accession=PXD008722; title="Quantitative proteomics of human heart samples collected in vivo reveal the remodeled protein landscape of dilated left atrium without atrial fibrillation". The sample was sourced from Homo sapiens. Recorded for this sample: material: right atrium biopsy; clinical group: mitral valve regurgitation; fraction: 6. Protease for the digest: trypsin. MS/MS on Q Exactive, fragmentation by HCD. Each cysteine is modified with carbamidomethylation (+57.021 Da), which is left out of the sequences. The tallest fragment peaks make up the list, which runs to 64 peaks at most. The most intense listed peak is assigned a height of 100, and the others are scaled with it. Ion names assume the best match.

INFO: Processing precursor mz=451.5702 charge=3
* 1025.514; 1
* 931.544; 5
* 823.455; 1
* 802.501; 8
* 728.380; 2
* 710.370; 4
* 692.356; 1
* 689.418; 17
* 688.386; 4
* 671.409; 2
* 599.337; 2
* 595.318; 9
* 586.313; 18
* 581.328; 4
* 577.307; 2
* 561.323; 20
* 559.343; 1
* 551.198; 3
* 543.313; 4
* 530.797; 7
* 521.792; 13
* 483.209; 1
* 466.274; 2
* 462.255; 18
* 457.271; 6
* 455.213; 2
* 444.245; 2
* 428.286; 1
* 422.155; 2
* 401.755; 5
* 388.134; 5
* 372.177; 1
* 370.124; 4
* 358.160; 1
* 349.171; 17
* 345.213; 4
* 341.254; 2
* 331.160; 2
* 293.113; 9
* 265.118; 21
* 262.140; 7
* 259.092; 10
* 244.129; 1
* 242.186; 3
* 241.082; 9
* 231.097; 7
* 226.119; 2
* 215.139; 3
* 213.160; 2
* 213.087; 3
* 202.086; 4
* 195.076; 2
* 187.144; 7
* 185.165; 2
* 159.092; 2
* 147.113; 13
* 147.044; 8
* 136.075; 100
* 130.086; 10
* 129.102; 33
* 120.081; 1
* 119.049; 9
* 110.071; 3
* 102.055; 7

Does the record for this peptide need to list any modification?
No modifications to list.

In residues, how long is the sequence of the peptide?
Number of residues: 11.

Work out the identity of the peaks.
ion	m/z
imm. Y	136.075
y(1)-18	129.102
a(2)	265.118
y(5)	561.323
y(10)-18^2	586.313
y(4)	462.255
y(6)	689.418
y(3)	349.171
y(9)-18^2	521.792
y(1)	147.113
int EE	259.092
y(1)-17	130.086
b(2)	293.113
int EE-18	241.082
y(10)^2	595.318
y(7)	802.501
imm. E	102.055
y(2)	262.140
y(9)^2	530.797
int EE-28	231.097
y(8)-18^2	457.271
y(8)	931.544
int EEE	388.134
y(7)^2	401.755
int EEE-18	370.124
y(6)^2	345.213
y(5)-18	543.313
int IK	242.186
b(4)	551.198
y(8)^2	466.274
int IKV	341.254
y(4)-18	444.245
b(3)	422.155
y(3)-18	331.160
y(6)-18	671.409
int VL	213.160
int VL-28	185.165
y(2)-18	244.129
int EEI	372.177
int KVLS	428.286

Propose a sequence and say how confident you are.
YEEEIKVLSDK 0.99

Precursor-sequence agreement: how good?
+1.2 ppm, based on a calculated m/z of 451.5696.

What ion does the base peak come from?
m/z 136.075, ion imm. Y, the immonium ion of tyrosine.

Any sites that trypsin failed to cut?
It contains 1, located after K6.